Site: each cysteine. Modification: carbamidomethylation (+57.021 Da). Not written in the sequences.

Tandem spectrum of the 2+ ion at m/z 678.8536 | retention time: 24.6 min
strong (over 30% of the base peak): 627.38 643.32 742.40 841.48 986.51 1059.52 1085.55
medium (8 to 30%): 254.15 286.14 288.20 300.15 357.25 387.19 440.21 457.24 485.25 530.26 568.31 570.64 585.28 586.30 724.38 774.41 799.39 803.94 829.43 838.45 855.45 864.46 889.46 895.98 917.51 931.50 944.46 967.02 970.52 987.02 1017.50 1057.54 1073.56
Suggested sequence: ASLDEVDPEILR
P(correct): 99%
Modified residues: none; Monoisotopic mass: 1355.6933 Da; Share of listed intensity explained: 25%; Cleavages seen: 5 of 11; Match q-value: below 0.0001; Observed mass: 1355.693 Da; Residues the ladder does not order: A1-L3, V6-D7, P8-I10, L11-R12
Peak labels:
m/z 254.15: b3-H2O
m/z 288.20: y2
m/z 387.19: b4
m/z 627.38: y5
m/z 841.48: y7
m/z 970.52: y8
m/z 1085.55: y9

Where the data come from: The sample derives from Myxococcus xanthus. Experimental condition: material: cells; treatment: biotin 100 µM and cephalexin 35 µg/ml; time: 4 h; medium: 1% CTT liquid medium; extract: streptavidin enrichment of biotinylated proteins, on-bead tryptic digest. Digest: trypsin. Measured on Orbitrap Exploris 480 (HCD).